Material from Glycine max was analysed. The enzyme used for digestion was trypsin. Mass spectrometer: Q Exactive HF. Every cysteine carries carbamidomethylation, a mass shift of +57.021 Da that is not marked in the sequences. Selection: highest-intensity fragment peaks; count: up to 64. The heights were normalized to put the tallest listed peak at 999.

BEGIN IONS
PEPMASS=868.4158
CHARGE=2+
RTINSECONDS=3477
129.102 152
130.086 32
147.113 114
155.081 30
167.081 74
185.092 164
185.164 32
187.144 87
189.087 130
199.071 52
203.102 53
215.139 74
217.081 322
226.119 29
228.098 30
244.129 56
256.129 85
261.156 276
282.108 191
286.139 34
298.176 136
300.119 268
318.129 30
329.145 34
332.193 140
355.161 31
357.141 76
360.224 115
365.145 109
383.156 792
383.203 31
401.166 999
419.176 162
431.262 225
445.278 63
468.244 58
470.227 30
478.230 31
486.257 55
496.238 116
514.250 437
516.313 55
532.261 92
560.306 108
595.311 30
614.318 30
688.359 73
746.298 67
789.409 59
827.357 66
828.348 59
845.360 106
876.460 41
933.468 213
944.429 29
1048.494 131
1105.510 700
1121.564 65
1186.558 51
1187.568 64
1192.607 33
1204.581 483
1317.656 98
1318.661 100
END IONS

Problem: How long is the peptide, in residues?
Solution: Length: 17 residues.

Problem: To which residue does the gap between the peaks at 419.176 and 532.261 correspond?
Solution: A residue mass of 113.084, that of leucine or isoleucine (L/I), matches the observed gap of 113.085.

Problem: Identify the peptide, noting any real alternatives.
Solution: {"DTTTIVGDGSTQEAVNK": "fairly confident"}

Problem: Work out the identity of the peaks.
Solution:
129.102  y_1-H2O+
130.086  y_1-NH3+
147.113  y_1+
185.092  internal TT-H2O
187.144  internal TI-CO
189.087  a_2+
199.071  b_2-H2O+
203.102  internal TT
215.139  internal TI
217.081  b_2+
244.129  y_2-NH3+
261.156  y_2+
300.119  b_3-H2O+
318.129  b_3+
329.145  internal QEA
360.224  y_3+
401.166  b_4-H2O+
419.176  b_4+
431.262  y_4+
514.250  b_5-H2O+
532.261  b_5+
560.306  y_5+
688.359  b_7+
789.409  y_7+
933.468  y_9+
1105.510  y_11+
1186.558  y_12-H2O+
1187.568  y_12-NH3+
1204.581  y_12+
1317.656  y_13+
1318.661  y_13+ isotope
Probable co-eluting peptide: LPGTSSANSSASSAALGQK/2 at m/z 867.44, with y_3+ 332.193, y_4+ 445.278, y_5+ 516.313, b_7+ 614.318